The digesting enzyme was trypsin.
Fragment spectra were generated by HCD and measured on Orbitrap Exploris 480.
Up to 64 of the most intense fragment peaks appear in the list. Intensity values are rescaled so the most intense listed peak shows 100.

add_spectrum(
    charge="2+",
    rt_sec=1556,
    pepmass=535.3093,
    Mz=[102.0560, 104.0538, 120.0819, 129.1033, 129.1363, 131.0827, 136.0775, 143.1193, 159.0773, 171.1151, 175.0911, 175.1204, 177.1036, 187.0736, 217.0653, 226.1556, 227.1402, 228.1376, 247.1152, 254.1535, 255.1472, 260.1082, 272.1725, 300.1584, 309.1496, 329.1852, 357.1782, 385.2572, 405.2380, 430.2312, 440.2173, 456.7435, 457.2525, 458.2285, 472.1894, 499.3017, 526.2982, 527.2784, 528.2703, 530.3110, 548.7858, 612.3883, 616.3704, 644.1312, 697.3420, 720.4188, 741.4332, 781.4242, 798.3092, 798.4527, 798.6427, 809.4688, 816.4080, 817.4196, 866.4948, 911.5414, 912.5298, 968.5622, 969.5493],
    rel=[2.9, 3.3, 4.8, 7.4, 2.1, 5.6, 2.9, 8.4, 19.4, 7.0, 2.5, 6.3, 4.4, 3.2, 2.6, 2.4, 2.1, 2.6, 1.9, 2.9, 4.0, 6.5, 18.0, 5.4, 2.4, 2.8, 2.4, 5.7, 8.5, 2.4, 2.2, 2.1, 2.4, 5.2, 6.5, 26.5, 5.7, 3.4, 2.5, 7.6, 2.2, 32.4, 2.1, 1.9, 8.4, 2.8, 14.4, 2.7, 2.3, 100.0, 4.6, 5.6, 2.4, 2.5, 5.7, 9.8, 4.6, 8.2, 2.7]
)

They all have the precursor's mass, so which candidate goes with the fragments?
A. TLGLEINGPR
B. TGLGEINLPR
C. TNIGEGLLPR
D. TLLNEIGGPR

Answer: B
b and y ions matched: 4 for A, 12 for B, 6 for C and 4 for D.

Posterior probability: 99%
Assignments: 175.1204: y1+ | 272.1725: y2+ | 385.2572: y3+ | 499.3017: y4+ | 612.3883: y5+ | 741.4332: y6+ | 798.4527: y7+ | 911.5414: y8+ | 968.5622: y9+ | 159.0773: b2+ | 329.1852: b4+ | 458.2285: b5+ | 255.1472: y2-NH3+ | 254.1535: b3-H2O+ | 440.2173: b5-H2O+ | 781.4242: b8-NH3+ | 131.0827: a2+ | 430.2312: a5+ | 526.2982: precursor-H2O++ | 143.1193: int GL-CO | 171.1151: int GL | 187.0736: int GE | 228.1376: int IN | 300.1584: int LGE | 357.1782: int EIN | 102.0560: imm(E)